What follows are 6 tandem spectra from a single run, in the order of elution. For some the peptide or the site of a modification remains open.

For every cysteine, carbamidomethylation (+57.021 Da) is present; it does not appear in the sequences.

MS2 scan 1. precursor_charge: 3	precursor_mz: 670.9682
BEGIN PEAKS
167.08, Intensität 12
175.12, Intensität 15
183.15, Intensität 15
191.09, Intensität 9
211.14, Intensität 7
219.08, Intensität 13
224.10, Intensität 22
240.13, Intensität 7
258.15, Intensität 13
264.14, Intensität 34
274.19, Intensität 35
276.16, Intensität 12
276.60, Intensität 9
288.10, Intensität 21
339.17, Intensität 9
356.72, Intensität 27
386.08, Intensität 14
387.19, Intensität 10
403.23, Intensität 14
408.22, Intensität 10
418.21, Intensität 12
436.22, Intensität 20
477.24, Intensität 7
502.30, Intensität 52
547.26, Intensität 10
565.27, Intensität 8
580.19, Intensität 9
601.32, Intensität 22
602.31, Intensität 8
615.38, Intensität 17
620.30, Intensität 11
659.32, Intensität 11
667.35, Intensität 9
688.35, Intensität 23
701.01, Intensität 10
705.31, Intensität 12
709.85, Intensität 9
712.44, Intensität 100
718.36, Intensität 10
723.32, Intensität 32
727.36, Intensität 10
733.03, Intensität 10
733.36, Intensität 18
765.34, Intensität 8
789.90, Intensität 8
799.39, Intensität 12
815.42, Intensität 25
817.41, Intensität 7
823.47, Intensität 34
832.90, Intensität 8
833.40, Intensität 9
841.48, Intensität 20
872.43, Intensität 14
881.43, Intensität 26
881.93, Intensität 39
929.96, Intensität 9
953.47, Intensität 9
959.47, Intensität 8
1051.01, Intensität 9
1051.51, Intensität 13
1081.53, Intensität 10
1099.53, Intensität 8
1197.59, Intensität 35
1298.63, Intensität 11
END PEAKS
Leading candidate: GHSETSTLS[+79.9663]SQPSIDEVR via the M+1 peak (very low) or GHSETSTLSS[+79.9663]QPSIDEVR via the M+1 peak (very low) or GHSETS[+79.9663]TLSSQPSIDEVR via the M+1 peak (very low) or GHS[+79.9663]ETSTLSSQPSIDEVR via the M+1 peak (very low)
The peaks do not settle the modification site.
Interpreted peaks (top candidate): 175.12 (y1) | 274.19 (y2) | 403.23 (y3) | 408.22 (y7++) | 815.42 (y7) | 1099.53 (y10-H3PO4)

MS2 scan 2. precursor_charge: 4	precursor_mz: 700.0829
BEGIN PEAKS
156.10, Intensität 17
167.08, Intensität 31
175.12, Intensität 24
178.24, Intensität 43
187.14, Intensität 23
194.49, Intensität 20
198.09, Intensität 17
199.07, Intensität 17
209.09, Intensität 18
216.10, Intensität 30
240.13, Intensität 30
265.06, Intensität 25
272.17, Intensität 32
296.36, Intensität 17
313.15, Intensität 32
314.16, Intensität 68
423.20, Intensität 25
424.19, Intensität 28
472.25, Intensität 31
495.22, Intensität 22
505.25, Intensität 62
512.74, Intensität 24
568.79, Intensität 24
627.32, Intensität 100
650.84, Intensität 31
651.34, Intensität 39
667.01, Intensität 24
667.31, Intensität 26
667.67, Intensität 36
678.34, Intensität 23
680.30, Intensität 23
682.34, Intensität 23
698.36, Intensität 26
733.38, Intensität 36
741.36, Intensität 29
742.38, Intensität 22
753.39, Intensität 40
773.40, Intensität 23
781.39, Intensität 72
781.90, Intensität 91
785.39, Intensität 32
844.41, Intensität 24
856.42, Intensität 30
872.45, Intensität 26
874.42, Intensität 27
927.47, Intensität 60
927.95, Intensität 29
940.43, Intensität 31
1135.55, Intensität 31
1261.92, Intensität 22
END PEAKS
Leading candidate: QPSQPTTSQS[+79.9663]LGQLQAHAASAPGSNPR via the M+1 peak (low) or QPSQPTTS[+79.9663]QSLGQLQAHAASAPGSNPR via the M+1 peak (very low) or QPSQPTT[+79.9663]SQSLGQLQAHAASAPGSNPR via the M+1 peak (very low) or QPSQPT[+79.9663]TSQSLGQLQAHAASAPGSNPR via the M+1 peak (very low)
The peaks do not settle the modification site.
Interpreted peaks (top candidate): 175.12 (y1) | 209.09 (b2-NH3) | 272.17 (y2) | 313.15 (b3) | 314.16 (y6++) | 423.20 (b4-H2O) | 424.19 (b4-NH3) | 627.32 (y6) | 698.36 (y7) | 781.39 (y16++) | 781.90 (y16++ 13C) | 785.39 (y8) | 856.42 (y9) | 872.45 (y18-H3PO4++) | 927.47 (y10) | 1135.55 (y12)

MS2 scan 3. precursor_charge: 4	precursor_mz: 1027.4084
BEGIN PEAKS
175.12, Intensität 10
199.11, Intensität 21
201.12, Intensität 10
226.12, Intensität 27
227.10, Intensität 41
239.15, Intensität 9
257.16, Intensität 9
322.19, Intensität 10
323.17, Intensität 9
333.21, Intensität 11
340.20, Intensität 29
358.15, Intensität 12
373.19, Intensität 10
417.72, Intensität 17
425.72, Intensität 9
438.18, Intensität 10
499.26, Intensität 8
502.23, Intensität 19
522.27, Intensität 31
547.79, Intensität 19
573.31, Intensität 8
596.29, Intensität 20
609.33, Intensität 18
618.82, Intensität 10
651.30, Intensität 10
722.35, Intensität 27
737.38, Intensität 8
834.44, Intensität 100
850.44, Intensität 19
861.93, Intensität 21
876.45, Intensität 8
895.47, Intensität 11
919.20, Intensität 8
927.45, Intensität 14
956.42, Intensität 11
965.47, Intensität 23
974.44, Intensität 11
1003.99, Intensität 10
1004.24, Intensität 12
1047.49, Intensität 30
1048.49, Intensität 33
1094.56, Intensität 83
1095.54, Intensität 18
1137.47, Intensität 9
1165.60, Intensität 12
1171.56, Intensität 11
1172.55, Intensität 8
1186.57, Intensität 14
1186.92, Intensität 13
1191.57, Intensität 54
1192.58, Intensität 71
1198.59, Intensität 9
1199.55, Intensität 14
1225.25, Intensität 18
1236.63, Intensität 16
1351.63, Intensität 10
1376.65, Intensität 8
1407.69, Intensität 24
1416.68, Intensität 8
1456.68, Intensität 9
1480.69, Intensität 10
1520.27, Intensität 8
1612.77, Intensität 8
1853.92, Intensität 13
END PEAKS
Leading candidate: DLKGPS[+79.9663]SQEDESGGLEDS[+79.9663]PDRGACST[+79.9663]PEMPQFESVK (very low) or DLKGPS[+79.9663]S[+79.9663]QEDESGGLEDS[+79.9663]PDRGACSTPEMPQFESVK (very low) or DLKGPSS[+79.9663]QEDESGGLEDS[+79.9663]PDRGACST[+79.9663]PEMPQFESVK (very low) or DLKGPS[+79.9663]SQEDES[+79.9663]GGLEDS[+79.9663]PDRGACSTPEMPQFESVK (very low)
The peaks do not settle the modification site.
Interpreted peaks (top candidate): 199.11 (b4-NH3++) | 201.12 (a2) | 333.21 (y3) | 358.15 (int(PEM)) | 373.19 (int(PQF)) | 417.72 (y7++) | 502.23 (int(PQFE)) | 596.29 (y10++) | 609.33 (y5) | 737.38 (y6) | 834.44 (y7) | 965.47 (y8) | 1137.47 (b10) | 1191.57 (y10) | 1192.58 (y10 13C)

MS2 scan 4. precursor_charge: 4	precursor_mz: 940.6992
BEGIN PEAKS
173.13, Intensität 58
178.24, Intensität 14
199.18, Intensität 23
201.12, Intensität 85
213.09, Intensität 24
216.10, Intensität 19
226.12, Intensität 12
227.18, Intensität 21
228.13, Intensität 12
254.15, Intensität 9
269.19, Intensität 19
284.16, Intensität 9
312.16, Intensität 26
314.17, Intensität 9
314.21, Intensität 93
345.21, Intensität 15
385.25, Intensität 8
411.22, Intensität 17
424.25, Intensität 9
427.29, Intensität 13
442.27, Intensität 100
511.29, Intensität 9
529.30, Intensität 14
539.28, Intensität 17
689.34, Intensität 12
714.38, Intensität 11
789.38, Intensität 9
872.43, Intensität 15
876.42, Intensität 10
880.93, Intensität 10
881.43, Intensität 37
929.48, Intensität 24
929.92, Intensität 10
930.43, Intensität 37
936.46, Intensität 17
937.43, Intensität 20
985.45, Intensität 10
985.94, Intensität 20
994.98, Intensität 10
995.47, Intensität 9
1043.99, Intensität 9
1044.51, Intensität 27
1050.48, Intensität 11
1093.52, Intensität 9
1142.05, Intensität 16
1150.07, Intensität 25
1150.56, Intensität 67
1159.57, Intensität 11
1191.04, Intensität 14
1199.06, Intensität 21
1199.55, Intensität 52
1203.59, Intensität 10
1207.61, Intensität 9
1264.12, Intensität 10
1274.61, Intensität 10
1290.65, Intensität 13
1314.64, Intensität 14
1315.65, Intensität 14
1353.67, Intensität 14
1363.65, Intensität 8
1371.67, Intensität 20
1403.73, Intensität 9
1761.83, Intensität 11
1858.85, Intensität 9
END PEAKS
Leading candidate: SLLLADSNGYTNLPDVVQPSHSPT[+79.9663]EN[+0.9840]SKGQSPPTK (fairly high)
Modified residues: phosphorylation on T24 and deamidation on N26
Error: +0.0 ppm
Residues whose order the peaks leave open: S1-L2, A5-Y10, T11-L13, P14-D15, V17-Q18, P19-P23, T24-K28, G29-Q30, P33-K35
Interpreted peaks: 173.13 (a2) | 199.18 (int(LL-CO)) | 201.12 (b2) | 213.09 (int(PD)) | 216.10 (int(TN)) | 226.12 (int(QP)) | 227.18 (int(LL)) | 228.13 (int(NL)) | 312.16 (int(PDV)) | 314.17 (int(DVV)) | 314.21 (b3) | 345.21 (y3) | 411.22 (int(PDVV)) | 424.25 (y4-H2O) | 427.29 (b4) | 442.27 (y4) | 511.29 (y5-H2O) | 529.30 (y5) | 539.28 (int(PDVVQ)) | 714.38 (y7) | 789.38 (y15-H3PO4++) | 881.43 (y17-H3PO4++) | 930.43 (y17++) | 936.46 (parent-NH3++++) | 985.45 (y18-H2O++) | 985.94 (y18-NH3++) | 994.98 (y19-H3PO4++) | 1043.99 (y19++) | 1093.52 (y20++) | 1150.56 (y22-H3PO4++) | 1191.04 (y22-NH3++) | 1199.55 (y22++) | 1203.59 (b23++) | 1264.12 (y24-H3PO4++) | 1314.64 (y25-H3PO4++) | 1353.67 (y13-H3PO4) | 1363.65 (y25++) | 1761.83 (y17-H3PO4)

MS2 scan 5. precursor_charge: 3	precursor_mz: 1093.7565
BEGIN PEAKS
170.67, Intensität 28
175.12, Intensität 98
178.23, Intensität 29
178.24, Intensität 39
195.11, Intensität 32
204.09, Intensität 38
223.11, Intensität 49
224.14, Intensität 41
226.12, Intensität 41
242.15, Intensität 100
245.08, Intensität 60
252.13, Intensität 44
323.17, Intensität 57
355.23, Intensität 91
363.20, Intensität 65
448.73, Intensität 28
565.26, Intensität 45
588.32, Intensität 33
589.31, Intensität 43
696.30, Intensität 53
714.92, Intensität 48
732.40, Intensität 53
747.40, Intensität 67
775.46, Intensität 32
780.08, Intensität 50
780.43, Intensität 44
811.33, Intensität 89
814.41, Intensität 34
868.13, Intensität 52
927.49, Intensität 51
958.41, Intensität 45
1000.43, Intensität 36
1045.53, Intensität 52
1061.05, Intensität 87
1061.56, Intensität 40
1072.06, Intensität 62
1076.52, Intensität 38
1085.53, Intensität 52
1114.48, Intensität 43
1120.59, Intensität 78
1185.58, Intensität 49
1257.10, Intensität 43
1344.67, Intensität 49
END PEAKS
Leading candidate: LQLLNSQQDEDESS[+79.9663]IES[+79.9663]DEFDMSDSTR via the M+1 peak (very low) or LQLLN[+0.9840]S[+79.9663]QQDEDES[+79.9663]SIESDEFDMSDSTR (very low) or LQLLNSQQDEDES[+79.9663]SIES[+79.9663]DEFDMSDSTR via the M+1 peak (very low) or LQLLNS[+79.9663]QQDEDESSIES[+79.9663]DEFDMSDSTR via the M+1 peak (very low)
Interpreted peaks (top candidate): 175.12 (y1) | 224.14 (b2-H2O) | 242.15 (b2) | 355.23 (b3) | 363.20 (y3) | 565.26 (y5) | 696.30 (y6) | 780.43 (b7-NH3) | 811.33 (y7) | 958.41 (y8)

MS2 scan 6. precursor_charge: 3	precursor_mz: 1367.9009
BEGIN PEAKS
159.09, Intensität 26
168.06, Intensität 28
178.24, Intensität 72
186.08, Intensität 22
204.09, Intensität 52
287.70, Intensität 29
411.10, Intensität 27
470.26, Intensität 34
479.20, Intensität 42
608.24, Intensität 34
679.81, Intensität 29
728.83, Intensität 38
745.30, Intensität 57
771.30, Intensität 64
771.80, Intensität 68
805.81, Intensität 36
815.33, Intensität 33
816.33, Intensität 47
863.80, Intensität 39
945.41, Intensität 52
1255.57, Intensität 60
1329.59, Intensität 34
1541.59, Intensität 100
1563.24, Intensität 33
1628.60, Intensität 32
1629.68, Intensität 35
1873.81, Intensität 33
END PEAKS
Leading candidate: TETRSSVS[+79.9663]DLVNSLTSEMLMLSPGS[+79.9663]EEDEAHEGCSR via the M+1 peak (very low) or TETRSS[+79.9663]VSDLVNSLTSEMLMLSPGS[+79.9663]EEDEAHEGCSR via the M+1 peak (very low) or TETRS[+79.9663]SVSDLVNSLTSEMLMLSPGS[+79.9663]EEDEAHEGCSR via the M+1 peak (very low) or TET[+79.9663]RSSVSDLVNSLTSEMLMLSPGS[+79.9663]EEDEAHEGCSR via the M+1 peak (very low)
The peaks do not settle the modification site.
Interpreted peaks (top candidate): 479.20 (y4) | 608.24 (y5) | 728.83 (b13++) | 745.30 (y6) | 771.30 (y14-H3PO4++) | 771.80 (y14-H3PO4++ 13C) | 816.33 (y7) | 863.80 (y15++) | 945.41 (b9-H3PO4) | 1255.57 (b11) | 1541.59 (y14-H3PO4) | 1628.60 (y15-H3PO4) | 1629.68 (b30-H3PO4++)

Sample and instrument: Derived from Mus musculus. Sample details: strain: C57; material: sensorimotor cortex homogenate; treatment: monomeric alpha-synuclein (control); time: 3 months post-injection; extract: phosphopeptide enrichment (PolyMAC). The peptides come from proteins digested with trypsin. Instrument = Orbitrap Fusion Lumos; fragmentation = HCD.